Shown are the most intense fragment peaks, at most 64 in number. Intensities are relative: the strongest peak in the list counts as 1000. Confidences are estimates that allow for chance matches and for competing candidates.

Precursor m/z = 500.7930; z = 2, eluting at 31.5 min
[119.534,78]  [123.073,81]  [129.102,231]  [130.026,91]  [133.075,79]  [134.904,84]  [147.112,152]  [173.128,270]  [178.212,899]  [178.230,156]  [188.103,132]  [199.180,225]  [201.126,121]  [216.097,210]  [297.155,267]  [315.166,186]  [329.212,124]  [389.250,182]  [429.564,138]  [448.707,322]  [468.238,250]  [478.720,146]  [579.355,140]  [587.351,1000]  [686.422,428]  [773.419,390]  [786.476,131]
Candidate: NTVVPTK[GG]K, probability 99%
Calculated monoisotopic mass: 999.5713 Da
Precursor mass error: +0.2 ppm
Intensity explained: 43%
Cleavages seen: 5 of 7
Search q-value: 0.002
Protein match: Endoplasmic reticulum chaperone BiP (HSPA5, P11021)
Location: 440-447
Residues the ladder does not order: N1-T2, P5-T6
Identified fragments: 587.351 [y(4)] | 686.422 [y(5)] | 297.155 [b(3)-H2O] | 129.102 [y(1)-H2O] | 216.097 [b(2)] | 315.166 [b(3)] | 389.250 [y(2)] | 147.112 [y(1)] | 188.103 [a(2)]

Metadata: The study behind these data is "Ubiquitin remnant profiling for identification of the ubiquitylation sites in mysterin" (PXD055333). The sample is from Homo sapiens. Conditions of this sample: strain: HEK293T; material: cells; genotype: mysterin ATPase mutant (K2426A/K2775A) overexpression; extract: K-ε-GG ubiquitin remnant peptide enrichment. Digested with trypsin. Spectra from Orbitrap Fusion Lumos, fragmentation method HCD.